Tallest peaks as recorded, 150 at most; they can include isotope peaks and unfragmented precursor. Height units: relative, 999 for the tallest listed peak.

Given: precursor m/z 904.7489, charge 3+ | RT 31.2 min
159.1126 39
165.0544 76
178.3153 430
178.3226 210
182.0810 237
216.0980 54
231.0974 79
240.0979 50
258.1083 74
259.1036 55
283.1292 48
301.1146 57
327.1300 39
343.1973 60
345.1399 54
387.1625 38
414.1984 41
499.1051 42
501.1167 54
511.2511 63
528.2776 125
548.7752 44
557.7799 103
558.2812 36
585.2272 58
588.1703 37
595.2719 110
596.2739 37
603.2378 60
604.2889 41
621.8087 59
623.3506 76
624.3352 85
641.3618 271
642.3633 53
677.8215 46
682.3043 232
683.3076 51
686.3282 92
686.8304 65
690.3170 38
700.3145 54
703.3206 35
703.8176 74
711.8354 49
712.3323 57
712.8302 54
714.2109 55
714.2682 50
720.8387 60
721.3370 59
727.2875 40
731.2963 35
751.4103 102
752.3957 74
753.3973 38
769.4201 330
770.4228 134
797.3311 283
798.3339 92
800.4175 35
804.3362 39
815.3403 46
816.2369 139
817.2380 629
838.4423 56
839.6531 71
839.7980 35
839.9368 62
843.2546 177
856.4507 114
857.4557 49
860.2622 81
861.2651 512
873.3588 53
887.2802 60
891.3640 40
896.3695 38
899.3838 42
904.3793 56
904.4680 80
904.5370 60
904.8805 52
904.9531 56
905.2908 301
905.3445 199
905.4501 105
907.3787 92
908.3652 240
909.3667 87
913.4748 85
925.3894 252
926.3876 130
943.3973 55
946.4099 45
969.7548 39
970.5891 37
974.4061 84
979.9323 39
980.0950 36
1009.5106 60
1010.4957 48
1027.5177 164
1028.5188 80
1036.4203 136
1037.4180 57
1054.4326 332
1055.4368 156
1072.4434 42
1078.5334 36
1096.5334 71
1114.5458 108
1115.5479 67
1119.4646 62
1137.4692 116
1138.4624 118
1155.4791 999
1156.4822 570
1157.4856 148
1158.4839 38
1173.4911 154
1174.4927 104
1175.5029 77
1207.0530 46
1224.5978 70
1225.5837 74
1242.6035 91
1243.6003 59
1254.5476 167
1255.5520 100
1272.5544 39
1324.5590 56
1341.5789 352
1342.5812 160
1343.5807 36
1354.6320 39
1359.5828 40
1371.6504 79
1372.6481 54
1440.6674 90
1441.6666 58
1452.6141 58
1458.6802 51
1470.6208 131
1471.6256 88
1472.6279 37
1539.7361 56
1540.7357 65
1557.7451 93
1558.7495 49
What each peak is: y1 = 182.0810, internal-QS = 216.0980, internal-TE = 231.0974, internal-QE-H2O = 240.0979, internal-QE = 258.1083, internal-SGN = 259.1036, y2 = 283.1292, internal-DNA = 301.1146, internal-SQE-H2O = 327.1300, b3 = 343.1973, internal-SQE = 345.1399, internal-QSGN = 387.1625, internal-DNAL = 414.1984, b5-NH3 = 511.2511, b5 = 528.2776, b11-H2O++ = 548.7752, b11++ = 557.7799, b11++ 13C = 558.2812, y5 = 595.2719, y5 13C = 596.2739, b12++ = 621.8087, b6-H2O = 623.3506, b6-NH3 = 624.3352, b6 = 641.3618, b6 13C = 642.3633, b13-NH3++ = 677.8215, y6 = 682.3043, y6 13C = 683.3076, b13++ = 686.3282, b13++ 13C = 686.8304, b14-H2O++ = 720.8387, b14-H2O++ 13C = 721.3370, b7-H2O = 751.4103, b7-NH3 = 752.3957, b7-NH3 13C = 753.3973, b7 = 769.4201, b7 13C = 770.4228, y7 = 797.3311, y7 13C = 798.3339, b8-H2O = 838.4423, b8 = 856.4507, b8 13C = 857.4557, y8-H2O = 907.3787, y8-NH3 = 908.3652, y8-NH3 13C = 909.3667, b9 = 913.4748, y8 = 925.3894, y8 13C = 926.3876, b10-H2O = 1009.5106, b10-NH3 = 1010.4957, b10 = 1027.5177, b10 13C = 1028.5188, y9 = 1054.4326, y9 13C = 1055.4368, b11-H2O = 1096.5334, b11 = 1114.5458, b11 13C = 1115.5479, y10-H2O = 1137.4692, y10-NH3 = 1138.4624, y10 = 1155.4791, y10 13C = 1156.4822, y10 13C2 = 1157.4856, y10 13C3 = 1158.4839, b12-H2O = 1224.5978, b12-NH3 = 1225.5837, b12 = 1242.6035, b12 13C = 1243.6003, y11 = 1254.5476, y11 13C = 1255.5520, y12-NH3 = 1324.5590, y12 = 1341.5789, y12 13C = 1342.5812, y12 13C2 = 1343.5807, b13-NH3 = 1354.6320, b13 = 1371.6504, b13 13C = 1372.6481, b14-H2O = 1440.6674, b14-H2O 13C = 1441.6666, y13-H2O = 1452.6141, b14 = 1458.6802, y13 = 1470.6208, y13 13C = 1471.6256, y13 13C2 = 1472.6279, b15-H2O = 1539.7361, b15-NH3 = 1540.7357, b15 = 1557.7451, b15 13C = 1558.7495
Call: KVDNALQSGNSQESVTEQDSKD(-h2o)STY, tentative; or KVDNALQSGNSQESVTEQDSKDS(-h2o)TY, speculative; or KVDNALQSGNSQESVTEQD(-h2o)SKDSTY, speculative
The peaks do not settle the modification site.
Observed mass: 2711.225 Da

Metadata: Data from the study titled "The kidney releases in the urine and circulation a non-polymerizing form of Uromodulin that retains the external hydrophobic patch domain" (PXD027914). organism=Homo sapiens. Recorded for this sample: method: Orbitrap Fusion Lumos, chymotrypsin digest, EThcD. Proteolysis: chymotrypsin. The data were collected using HCD fragmentation.